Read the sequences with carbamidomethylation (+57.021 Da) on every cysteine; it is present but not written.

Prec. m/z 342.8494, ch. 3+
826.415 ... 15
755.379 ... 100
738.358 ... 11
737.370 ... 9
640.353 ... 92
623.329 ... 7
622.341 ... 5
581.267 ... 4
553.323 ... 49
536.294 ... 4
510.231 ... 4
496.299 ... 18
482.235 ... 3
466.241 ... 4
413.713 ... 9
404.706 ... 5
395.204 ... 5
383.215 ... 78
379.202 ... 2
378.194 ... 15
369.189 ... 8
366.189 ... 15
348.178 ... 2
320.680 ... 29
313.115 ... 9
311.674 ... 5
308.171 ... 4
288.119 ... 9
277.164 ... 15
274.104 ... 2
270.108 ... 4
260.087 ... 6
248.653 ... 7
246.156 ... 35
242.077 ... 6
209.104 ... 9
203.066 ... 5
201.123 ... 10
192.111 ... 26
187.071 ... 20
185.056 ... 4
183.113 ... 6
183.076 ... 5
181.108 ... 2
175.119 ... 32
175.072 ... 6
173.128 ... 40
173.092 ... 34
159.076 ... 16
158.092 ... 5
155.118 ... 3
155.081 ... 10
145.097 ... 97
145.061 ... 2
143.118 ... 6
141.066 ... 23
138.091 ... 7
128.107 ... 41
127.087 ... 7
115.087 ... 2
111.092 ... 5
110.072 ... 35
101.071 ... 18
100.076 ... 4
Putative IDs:
1) VTADSGIHAR (very high)
Modifications: none; Precursor mass error: +0.9 ppm; Explained intensity: 86%; Backbone bonds with an ion: 8 of 9; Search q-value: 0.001; Observed mass: 1025.526 Da
Ions assigned:
| m/z | ion |
|---|---|
| 175.119 | y1 |
| 246.156 | y2 |
| 383.215 | y3 |
| 192.111 | y3++ |
| 496.299 | y4 |
| 248.653 | y4++ |
| 553.323 | y5 |
| 277.164 | y5++ |
| 640.353 | y6 |
| 320.680 | y6++ |
| 755.379 | y7 |
| 378.194 | y7++ |
| 826.415 | y8 |
| 413.713 | y8++ |
| 201.123 | b2 |
| 158.092 | y1-NH3 |
| 366.189 | y3-NH3 |
| 536.294 | y5-NH3 |
| 622.341 | y6-H2O |
| 623.329 | y6-NH3 |
| 311.674 | y6-H2O++ |
| 737.370 | y7-H2O |
| 738.358 | y7-NH3 |
| 369.189 | y7-H2O++ |
| 404.706 | y8-H2O++ |
| 183.113 | b2-H2O |
| 173.128 | a2 |
| 145.061 | internal SG |
| 145.097 | internal TA-CO |
| 155.081 | internal TA-H2O |
| 159.076 | internal AD-CO |
| 173.092 | internal TA |
| 175.072 | internal DS-CO |
| 181.108 | internal HA-CO |
| 185.056 | internal DS-H2O |
| 187.071 | internal AD |
| 203.066 | internal DS |
| 209.104 | internal HA |
| 242.077 | internal DSG-H2O |
| 260.087 | internal DSG |
| 270.108 | internal TAD-H2O |
| 274.104 | internal ADS |
| 288.119 | internal TAD |
| 308.171 | internal GIH |
| 395.204 | internal SGIH |
| 110.072 | imm(H) |

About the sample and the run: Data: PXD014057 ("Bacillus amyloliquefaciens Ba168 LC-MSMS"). Sample species: Bacillus amyloliquefaciens. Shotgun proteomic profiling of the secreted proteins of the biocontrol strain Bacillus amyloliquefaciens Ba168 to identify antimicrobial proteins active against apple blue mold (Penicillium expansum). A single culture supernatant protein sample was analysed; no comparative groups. Recorded for this sample: strain: Ba168 (CGMCC 6462); material: culture supernatant proteins; medium: inorganic nitrogen medium (glucose, ammonium sulfate); time: 72 h; extract: ammonium sulfate precipitate, tryptic digest. The peptides come from proteins digested with trypsin. The mass spectrometer was Q Exactive.